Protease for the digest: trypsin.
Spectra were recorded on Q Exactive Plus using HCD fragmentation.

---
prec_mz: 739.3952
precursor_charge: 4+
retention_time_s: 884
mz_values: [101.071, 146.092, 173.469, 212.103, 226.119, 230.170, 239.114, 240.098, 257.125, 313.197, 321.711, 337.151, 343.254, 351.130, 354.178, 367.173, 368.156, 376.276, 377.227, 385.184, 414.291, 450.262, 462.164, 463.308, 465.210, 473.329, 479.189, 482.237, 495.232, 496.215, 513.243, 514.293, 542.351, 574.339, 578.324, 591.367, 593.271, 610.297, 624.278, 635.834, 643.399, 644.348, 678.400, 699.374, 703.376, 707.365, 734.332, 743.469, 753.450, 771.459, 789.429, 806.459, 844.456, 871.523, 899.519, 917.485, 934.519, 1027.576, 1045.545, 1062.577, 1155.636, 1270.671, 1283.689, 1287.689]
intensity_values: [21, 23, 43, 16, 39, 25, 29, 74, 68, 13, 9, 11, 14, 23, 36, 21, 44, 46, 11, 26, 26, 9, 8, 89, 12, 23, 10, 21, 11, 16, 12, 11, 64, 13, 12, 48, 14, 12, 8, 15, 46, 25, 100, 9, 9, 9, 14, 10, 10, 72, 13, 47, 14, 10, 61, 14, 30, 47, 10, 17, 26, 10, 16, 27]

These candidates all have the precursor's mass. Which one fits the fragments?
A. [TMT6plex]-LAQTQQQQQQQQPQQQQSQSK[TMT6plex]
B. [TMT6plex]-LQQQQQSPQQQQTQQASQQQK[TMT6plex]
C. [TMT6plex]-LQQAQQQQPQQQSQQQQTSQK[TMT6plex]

Select A ([TMT6plex]-LAQTQQQQQQQQPQQQQSQSK[TMT6plex]). For the b and y ions, the match counts are 18 for A, 2 for B and 3 for C.

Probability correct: 99%
Assignments: 101.071 imm Q | 226.119 int. QP | 230.170 intact tag | 257.125 int. QQ | 343.254 b1 | 354.178 int. QQP | 376.276 y1 | 385.184 int. QQQ | 414.291 b2 | 463.308 y2 | 482.237 int. QQQP | 513.243 int. QQQQ | 542.351 b3 | 574.339 y3-NH3 | 591.367 y3 | 610.297 int. PQQQQ | 635.834 y9-NH3 2+ | 643.399 b4 | 644.348 y9 2+ | 678.400 y4 | 699.374 y10-H2O 2+ | 753.450 b5-H2O | 771.459 b5 | 789.429 y5-NH3 | 806.459 y5 | 871.523 a6 | 899.519 b6 | 917.485 y6-NH3 | 934.519 y6 | 1027.576 b7 | 1045.545 y7-NH3 | 1062.577 y7 | 1155.636 b8 | 1270.671 y9-NH3 | 1283.689 b9 | 1287.689 y9